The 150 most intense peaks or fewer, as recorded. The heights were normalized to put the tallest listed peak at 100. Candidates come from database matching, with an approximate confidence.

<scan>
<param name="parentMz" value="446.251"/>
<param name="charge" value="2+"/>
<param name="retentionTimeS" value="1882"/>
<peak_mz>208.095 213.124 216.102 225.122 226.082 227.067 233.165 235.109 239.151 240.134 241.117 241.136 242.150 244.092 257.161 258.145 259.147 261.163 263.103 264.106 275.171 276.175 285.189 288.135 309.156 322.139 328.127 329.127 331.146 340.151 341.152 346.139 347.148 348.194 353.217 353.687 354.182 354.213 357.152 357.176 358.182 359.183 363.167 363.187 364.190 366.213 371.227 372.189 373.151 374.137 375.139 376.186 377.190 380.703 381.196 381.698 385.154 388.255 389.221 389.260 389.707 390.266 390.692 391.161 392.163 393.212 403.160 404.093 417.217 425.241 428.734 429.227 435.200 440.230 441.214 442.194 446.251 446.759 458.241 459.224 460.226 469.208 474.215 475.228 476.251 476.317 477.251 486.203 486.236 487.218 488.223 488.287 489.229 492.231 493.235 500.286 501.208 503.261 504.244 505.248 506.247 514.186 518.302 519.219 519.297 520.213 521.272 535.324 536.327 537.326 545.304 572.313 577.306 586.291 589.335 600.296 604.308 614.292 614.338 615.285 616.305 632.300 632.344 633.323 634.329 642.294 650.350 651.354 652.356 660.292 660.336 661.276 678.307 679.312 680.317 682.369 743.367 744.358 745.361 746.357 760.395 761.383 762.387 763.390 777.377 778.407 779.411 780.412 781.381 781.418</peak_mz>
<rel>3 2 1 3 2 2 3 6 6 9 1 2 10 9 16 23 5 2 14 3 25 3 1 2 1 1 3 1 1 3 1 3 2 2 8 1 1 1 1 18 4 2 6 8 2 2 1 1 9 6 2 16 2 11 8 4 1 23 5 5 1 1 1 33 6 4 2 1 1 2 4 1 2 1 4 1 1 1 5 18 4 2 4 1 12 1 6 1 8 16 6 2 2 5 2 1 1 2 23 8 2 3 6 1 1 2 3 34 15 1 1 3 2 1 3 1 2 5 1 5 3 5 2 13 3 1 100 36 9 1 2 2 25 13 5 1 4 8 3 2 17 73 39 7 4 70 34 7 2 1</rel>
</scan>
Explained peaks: 275.171 [y2 +QK]; 388.255 [y3 +I]; 535.324 [y4 +F]; 650.350 [y5 +D]; 778.407 [y6 +Q]; 389.707 [y6++]; 242.150 [b2 +LQ]; 357.176 [b3 +D]; 504.244 [b4 +F]; 257.161 [y2-H2O]; 258.145 [y2-NH3]; 371.227 [y3-NH3]; 518.302 [y4-NH3]; 632.344 [y5-H2O]; 633.323 [y5-NH3]; 760.395 [y6-H2O]; 761.383 [y6-NH3]; 380.703 [y6-H2O++]; 381.196 [y6-NH3++]; 225.122 [b2-NH3]; 340.151 [b3-NH3]; 486.236 [b4-H2O]; 487.218 [b4-NH3]; 600.296 [b5-NH3]; 476.251 [a4]; 446.251 [prec++]; 235.109 [internal DF-CO]; 244.092 [internal QD]; 263.103 [internal DF]; 376.186 [internal DFI]; 391.161 [internal QDF]; 259.147 [y2-NH3 isotope]; 264.106 [internal DF isotope]; 276.175 [y2 isotope]; 358.182 [b3 isotope]; 359.183 [b3 2nd isotope]; 377.190 [internal DFI isotope]; 381.698 [y6-NH3++ isotope]; 389.260 [y3 isotope]; 390.266 [y3 2nd isotope]; 392.163 [internal QDF isotope]; 477.251 [a4 isotope]; 488.223 [b4-NH3 isotope]; 489.229 [b4-NH3 2nd isotope]; 505.248 [b4 isotope]; 506.247 [b4 2nd isotope]; 536.327 [y4 isotope]; 537.326 [y4 2nd isotope]; 634.329 [y5-NH3 isotope]; 651.354 [y5 isotope]; 652.356 [y5 2nd isotope]; 762.387 [y6-NH3 isotope]; 763.390 [y6-NH3 2nd isotope]; 779.411 [y6 isotope]; 780.412 [y6 2nd isotope]; 781.418 [y6 3rd isotope]
Peptide matches:
1. LQDFIQK	high
Elemental formula: C41H66N10O12 | Theoretical neutral mass: 890.4862 Da | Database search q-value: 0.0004 | Precursor neutral mass: 890.487 Da | Stretches of unproven order: Q6-K7

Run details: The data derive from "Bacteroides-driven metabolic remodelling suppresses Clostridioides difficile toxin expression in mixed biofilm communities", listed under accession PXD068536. The material is from Phocaeicola dorei CL02T00C15. Sample conditions: strain: CL02T00C15; medium: SAB+ broth. Digestion protease: trypsin. Instrument = timsTOF Pro.